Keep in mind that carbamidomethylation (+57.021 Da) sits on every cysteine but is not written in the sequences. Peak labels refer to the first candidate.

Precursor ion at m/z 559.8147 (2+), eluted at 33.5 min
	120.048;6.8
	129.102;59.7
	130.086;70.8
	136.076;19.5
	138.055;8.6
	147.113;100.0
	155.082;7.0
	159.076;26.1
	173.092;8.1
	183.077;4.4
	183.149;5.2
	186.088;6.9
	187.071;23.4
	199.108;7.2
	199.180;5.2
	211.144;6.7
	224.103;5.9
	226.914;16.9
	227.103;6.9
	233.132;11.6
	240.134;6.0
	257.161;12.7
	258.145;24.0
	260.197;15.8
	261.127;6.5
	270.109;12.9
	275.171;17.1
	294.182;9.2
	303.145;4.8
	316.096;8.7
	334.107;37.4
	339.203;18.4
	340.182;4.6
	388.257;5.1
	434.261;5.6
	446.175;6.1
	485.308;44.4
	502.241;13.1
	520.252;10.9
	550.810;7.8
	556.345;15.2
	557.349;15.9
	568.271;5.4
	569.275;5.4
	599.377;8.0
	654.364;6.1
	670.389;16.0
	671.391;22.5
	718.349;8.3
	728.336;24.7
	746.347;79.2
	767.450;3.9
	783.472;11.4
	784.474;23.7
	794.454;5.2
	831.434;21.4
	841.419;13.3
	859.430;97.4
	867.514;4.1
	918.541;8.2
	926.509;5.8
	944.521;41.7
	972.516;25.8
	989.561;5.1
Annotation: {"y1-H2O": 129.102, "y1-NH3": 130.086, "Imm-Y": 136.076, "y1": 147.113, "a2": 173.092, "b2-H2O": 183.077, "PE-CO internal": 199.108, "PE internal": 227.103, "y2": 260.197, "b4-H2O": 502.241, "b4": 520.252, "p-H2O++": 550.810, "y5": 599.377, "a6": 718.349, "b6-H2O": 728.336, "b6": 746.347, "a7": 831.434, "b7-H2O": 841.419, "b7": 859.430, "y7": 918.541, "a8": 944.521, "b8": 972.516}
Candidates, best first:
  EAYRPELIK - confident
Modifications: none | Elemental formula: C51H83N13O15 | Calculated mass: 1117.6132 Da | Mass error: +1.5 ppm | Share of listed intensity explained: 57% | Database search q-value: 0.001 | Measured neutral mass: 1117.615 Da | Order taken from the database: E1-A2, Y3-R4, P5-E6

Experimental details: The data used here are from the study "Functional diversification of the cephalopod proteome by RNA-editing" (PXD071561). The sample was sourced from Doryteuthis pealeii. The protease used was trypsin. The measurements used Orbitrap Exploris 480 as the mass spectrometer and HCD for fragmentation.